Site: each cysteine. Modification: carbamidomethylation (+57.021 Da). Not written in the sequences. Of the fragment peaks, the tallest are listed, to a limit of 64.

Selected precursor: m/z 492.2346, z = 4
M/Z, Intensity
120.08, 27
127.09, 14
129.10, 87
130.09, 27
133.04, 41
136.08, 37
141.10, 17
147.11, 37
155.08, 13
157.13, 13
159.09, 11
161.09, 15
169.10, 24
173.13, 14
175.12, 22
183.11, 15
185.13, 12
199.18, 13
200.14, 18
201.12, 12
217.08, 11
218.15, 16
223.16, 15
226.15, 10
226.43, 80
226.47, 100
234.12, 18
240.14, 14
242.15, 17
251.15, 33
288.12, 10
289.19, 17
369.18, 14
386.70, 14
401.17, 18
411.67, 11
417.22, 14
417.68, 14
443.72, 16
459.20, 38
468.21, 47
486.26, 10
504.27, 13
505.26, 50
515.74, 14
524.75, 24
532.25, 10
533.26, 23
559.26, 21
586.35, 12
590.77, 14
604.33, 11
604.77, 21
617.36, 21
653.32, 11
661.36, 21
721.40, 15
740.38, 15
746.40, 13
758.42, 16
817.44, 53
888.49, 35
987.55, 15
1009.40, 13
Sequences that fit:
  LHDAMHETLCPGVTDAAK (prob. 99%)
PTMs: only the fixed ones | Calculated monoisotopic mass: 1964.9084 Da | Mass error: +0.4 ppm | Backbone bonds with an ion: 11 of 17 | Protein: Collagen alpha-3(VI) chain (COL6A3, P12111) | Position in protein: 1816-1833 | Protein's organism: Homo sapiens | Observed mass: 1964.909 Da | Cleavage: one end was not made by the enzyme | Stretches of unproven order: L1-H2, D3-E7, T14-D15
Peaks accounted for:
m/z 129.10: y1-H2O
m/z 130.09: y1-NH3
m/z 133.04: imm C(cam)
m/z 147.11: y1
m/z 200.14: y2-H2O
m/z 201.12: y2-NH3
m/z 218.15: y2
m/z 223.16: a2
m/z 251.15: b2
m/z 288.12: TDA internal
m/z 289.19: y3
m/z 417.68: b7 2+
m/z 459.20: b8-H2O 2+
m/z 468.21: b8 2+
m/z 505.26: y5
m/z 515.74: b9-H2O 2+
m/z 524.75: b9 2+
m/z 604.33: y6
m/z 604.77: b10 2+
m/z 661.36: y7
m/z 758.42: y8

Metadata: Sample species: Homo sapiens. Sample conditions: material: decellularized placental extracellular matrix. Enzyme: trypsin. Note that the instrument was Orbitrap Exploris 480.